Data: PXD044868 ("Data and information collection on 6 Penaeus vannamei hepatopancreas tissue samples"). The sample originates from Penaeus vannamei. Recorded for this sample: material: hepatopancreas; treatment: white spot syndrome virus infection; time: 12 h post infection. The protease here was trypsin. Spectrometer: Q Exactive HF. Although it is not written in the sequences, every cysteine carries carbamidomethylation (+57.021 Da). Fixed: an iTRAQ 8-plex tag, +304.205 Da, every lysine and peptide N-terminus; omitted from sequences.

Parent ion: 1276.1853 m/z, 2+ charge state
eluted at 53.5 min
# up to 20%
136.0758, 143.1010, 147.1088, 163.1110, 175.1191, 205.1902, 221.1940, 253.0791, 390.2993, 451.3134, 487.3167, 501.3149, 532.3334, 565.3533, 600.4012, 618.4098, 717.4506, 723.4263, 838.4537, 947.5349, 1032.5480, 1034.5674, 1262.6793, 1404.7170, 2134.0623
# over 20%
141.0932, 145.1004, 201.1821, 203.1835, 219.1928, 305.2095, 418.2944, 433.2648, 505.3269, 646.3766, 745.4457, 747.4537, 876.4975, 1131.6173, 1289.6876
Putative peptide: ISLEEASIDSAPGYALEVNLR
Confidence in the match: 0.99
Elemental formula: C105[13C]7H183N28[15N]O38 | Monoisotopic mass: 2550.3484 Da | Error: +3.0 ppm | Share of listed intensity explained: 49% | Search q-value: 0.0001 | From protein: Uncharacterized protein (C7M84_005871, A0A423TGH7) | Position in protein: 151-171 | Species: Penaeus vannamei | Measured neutral mass: 2550.356 Da | Order taken from the database: S10-A11, P12-E17, V18-L20
Fragment ions: 136.0758 [immonium Y], 175.1191 [y1], 390.2993 [a1], 418.2944 [b1], 487.3167 [b2-H2O], 501.3149 [y4], 505.3269 [b2], 600.4012 [b3-H2O], 618.4098 [b3], 747.4537 [b4], 876.4975 [b5], 947.5349 [b6], 1034.5674 [b7], 1131.6173 [y10], 1262.6793 [b9], 1289.6876 [y12], 1404.7170 [y13], 2134.0623 [y20]